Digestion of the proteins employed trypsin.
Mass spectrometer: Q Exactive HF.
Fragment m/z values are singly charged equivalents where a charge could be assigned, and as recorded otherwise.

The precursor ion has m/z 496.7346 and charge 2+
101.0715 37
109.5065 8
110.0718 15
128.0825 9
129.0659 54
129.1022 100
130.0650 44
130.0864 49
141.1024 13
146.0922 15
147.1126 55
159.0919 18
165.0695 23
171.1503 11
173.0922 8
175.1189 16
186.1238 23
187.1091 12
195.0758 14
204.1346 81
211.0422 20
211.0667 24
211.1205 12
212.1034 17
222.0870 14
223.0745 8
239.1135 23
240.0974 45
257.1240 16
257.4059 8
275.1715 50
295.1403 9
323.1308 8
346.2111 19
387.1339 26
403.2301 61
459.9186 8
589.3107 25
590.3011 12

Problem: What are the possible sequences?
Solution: QQM(+15.99)WGAAGK
ID confidence: almost certain

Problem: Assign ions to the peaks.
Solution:
* 101.0715 = a1
* 129.0659 = int GA
* 129.1022 = y1-H2O
* 130.0864 = y1-NH3
* 147.1126 = y1
* 159.0919 = imm(W)
* 186.1238 = y2-H2O
* 187.1091 = y2-NH3
* 204.1346 = y2
* 239.1135 = b2-H2O
* 240.0974 = b2-NH3
* 257.1240 = b2
* 275.1715 = y3
* 346.2111 = y4
* 387.1339 = b3-NH3
* 403.2301 = y5
* 589.3107 = y6

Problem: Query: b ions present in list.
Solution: b2.

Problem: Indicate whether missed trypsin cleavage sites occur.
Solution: None present.